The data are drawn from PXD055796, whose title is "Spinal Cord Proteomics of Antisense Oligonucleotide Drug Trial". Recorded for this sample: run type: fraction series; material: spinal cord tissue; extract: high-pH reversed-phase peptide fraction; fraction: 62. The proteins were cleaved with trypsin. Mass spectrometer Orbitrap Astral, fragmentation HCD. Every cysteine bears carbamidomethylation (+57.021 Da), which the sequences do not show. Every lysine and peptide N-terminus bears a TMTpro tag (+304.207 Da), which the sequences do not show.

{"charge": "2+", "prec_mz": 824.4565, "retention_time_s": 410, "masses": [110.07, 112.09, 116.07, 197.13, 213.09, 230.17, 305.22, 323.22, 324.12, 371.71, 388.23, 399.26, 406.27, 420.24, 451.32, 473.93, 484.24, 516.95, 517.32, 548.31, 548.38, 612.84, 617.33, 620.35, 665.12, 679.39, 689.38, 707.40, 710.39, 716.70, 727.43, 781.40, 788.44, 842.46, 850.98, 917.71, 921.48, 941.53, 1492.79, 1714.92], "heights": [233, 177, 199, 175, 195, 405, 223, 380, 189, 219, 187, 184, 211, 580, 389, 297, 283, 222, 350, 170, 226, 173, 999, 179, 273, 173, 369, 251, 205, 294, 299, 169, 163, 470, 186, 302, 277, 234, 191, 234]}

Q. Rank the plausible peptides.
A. DSLSVN(deam)EFK (99%)

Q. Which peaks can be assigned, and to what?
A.
- 451.32: y1
- 727.43: y3
- 842.46: y4
- 941.53: y5
- 420.24: b1
- 620.35: b3
- 707.40: b4
- 921.48: b6
- 689.38: b4-H2O
- 788.44: b5-H2O
- 679.39: a4
- 305.22: cleaved tag

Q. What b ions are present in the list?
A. b1, b3, b4 and b6.

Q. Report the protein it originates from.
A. Protein S100-A13 (S100A13, Q99584), residues 31 to 39.

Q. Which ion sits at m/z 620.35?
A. m/z 620.35: b3, the first 3 residues (DSL), charge 1+.

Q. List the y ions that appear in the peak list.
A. y1, y3, y4 and y5.